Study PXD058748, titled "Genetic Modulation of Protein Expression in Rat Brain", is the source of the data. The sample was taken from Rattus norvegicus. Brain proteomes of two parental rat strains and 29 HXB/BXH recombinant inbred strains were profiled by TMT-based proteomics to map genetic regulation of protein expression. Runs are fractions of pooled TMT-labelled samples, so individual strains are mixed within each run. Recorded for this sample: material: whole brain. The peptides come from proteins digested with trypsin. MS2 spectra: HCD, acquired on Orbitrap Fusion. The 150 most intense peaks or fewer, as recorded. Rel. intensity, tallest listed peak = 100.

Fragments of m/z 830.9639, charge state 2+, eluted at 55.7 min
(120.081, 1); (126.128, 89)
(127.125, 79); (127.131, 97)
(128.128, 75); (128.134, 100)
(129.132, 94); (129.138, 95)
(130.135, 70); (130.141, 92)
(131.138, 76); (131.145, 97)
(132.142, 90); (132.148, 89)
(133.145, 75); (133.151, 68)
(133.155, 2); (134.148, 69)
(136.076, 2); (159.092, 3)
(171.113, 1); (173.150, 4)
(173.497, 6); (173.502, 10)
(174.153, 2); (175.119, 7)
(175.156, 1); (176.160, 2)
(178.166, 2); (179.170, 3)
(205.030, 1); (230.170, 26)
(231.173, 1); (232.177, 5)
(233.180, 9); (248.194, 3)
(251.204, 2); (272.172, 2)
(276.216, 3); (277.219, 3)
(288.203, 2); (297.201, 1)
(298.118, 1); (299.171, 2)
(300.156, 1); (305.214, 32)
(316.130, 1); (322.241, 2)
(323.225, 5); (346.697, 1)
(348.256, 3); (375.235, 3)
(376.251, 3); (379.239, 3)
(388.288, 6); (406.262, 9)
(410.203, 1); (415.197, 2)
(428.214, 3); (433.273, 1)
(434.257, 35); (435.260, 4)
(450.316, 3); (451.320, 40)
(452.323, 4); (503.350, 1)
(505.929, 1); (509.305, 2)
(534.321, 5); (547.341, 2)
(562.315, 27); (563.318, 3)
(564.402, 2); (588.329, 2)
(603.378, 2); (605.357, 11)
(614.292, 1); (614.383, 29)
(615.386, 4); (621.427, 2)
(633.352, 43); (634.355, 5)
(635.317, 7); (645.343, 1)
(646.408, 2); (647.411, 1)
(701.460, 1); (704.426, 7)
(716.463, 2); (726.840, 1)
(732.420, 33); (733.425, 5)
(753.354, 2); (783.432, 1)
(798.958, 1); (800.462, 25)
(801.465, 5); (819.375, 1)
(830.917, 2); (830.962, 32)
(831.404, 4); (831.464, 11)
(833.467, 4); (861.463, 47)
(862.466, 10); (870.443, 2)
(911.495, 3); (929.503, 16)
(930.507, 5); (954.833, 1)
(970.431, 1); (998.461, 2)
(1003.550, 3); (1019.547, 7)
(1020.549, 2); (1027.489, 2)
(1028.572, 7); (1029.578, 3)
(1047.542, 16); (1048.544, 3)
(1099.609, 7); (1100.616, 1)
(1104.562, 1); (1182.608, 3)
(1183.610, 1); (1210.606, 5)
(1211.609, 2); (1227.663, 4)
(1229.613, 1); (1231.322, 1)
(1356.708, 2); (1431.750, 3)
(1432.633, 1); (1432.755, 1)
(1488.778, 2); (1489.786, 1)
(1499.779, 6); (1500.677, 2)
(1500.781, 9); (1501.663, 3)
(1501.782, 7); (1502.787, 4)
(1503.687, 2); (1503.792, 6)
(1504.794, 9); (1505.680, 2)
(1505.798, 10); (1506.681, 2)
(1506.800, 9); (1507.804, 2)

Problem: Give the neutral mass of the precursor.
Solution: 1659.913 Da, which is the difference m/z − 1.00728 multiplied by 2.

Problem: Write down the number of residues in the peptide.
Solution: It contains 8 residues.

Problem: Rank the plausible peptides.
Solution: [TMTpro]-EQAVEWYK[TMTpro]
Estimated confidence: 0.99

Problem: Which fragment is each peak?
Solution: 126.128 is reporter ion, 127.125 is reporter ion, 127.131 is reporter ion, 128.128 is reporter ion, 128.134 is reporter ion, 129.132 is reporter ion, 129.138 is reporter ion, 130.135 is reporter ion, 130.141 is reporter ion, 131.138 is reporter ion, 131.145 is reporter ion, 132.142 is reporter ion, 132.148 is reporter ion, 133.145 is reporter ion, 133.151 is reporter ion, 133.155 is reporter ion, 134.148 is reporter ion, 136.076 is imm Y, 159.092 is imm W, 171.113 is AV internal, 298.118 is EW-H2O internal, 299.171 is QAV internal, 300.156 is AVE internal, 305.214 is cleaved tag, 316.130 is EW internal, 406.262 is a1, 415.197 is VEW internal, 428.214 is QAVE internal, 434.257 is b1, 435.260 is b1 M+1, 451.320 is y1, 452.323 is y1 M+1, 534.321 is a2, 562.315 is b2, 563.318 is b2 M+1, 605.357 is a3, 614.383 is y2, 615.386 is y2 M+1, 633.352 is b3, 634.355 is b3 M+1, 704.426 is a4, 732.420 is b4, 733.425 is b4 M+1, 783.432 is y3-NH3, 800.462 is y3, 801.465 is y3 M+1, 830.962 is p^2+, 831.464 is p^2+ M+1, 833.467 is a5, 861.463 is b5, 862.466 is b5 M+1, 911.495 is y4-H2O, 929.503 is y4, 930.507 is y4 M+1, 1019.547 is a6, 1020.549 is a6 M+1, 1028.572 is y5, 1029.578 is y5 M+1, 1047.542 is b6, 1048.544 is b6 M+1, 1099.609 is y6, 1100.616 is y6 M+1, 1182.608 is a7, 1183.610 is a7 M+1, 1210.606 is b7, 1211.609 is b7 M+1, 1227.663 is y7